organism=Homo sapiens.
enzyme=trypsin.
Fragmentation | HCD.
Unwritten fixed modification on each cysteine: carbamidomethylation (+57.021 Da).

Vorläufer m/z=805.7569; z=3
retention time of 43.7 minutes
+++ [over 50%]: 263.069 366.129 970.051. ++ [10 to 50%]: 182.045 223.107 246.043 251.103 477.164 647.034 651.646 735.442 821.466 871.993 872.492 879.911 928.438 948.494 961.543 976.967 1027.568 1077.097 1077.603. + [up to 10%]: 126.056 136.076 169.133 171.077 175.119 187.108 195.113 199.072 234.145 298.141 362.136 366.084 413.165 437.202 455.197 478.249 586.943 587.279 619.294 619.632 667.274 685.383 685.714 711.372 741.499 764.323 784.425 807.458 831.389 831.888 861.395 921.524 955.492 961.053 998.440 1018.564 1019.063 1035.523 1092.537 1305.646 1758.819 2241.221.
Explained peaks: 175.119 y1 +R, 741.499 y6, 735.442 y12 2+, 821.466 y14 2+ +GD, 871.993 y15 2+ +T, 921.524 y16 2+ +V, 970.051 y17 2+ +P, 1027.568 y18 2+ +D, 685.383 y18 3+, 1077.097 y19 2+ +V, 263.069 b2 +DM[Oxidation], 362.136 b3 +V, 477.164 b4 +D, 961.053 y17-H2O 2+, 961.543 y17-NH3 2+, 1018.564 y18-H2O 2+, 199.072 b2-CH4SO, 298.141 b3-CH4SO, 413.165 b4-CH4SO, 784.425 prec-CH4SO 3+, 685.714 y18 3+ isotope, 872.492 y15 2+ isotope, 1077.603 y19 2+ isotope
Proposed sequence: DM[Oxidation]VDPVTGDKLTDRDIIVLQR
How sure: highly likely
Could also be: nothing close
Mods: oxidation on M2
Elemental formula: C102H175N29O36S
Precursor error: +0.6 ppm
Backbone bonds with an ion: 9 of 20
Protein: Nitric oxide synthase-interacting protein (NOSIP, Q9Y314)
Residues: 258-278
Taxon: Homo sapiens
Observed mass: 2414.249 Da
Residues whose order the peaks leave open: D1-M2, G8-D9, K10-D15, I16-Q20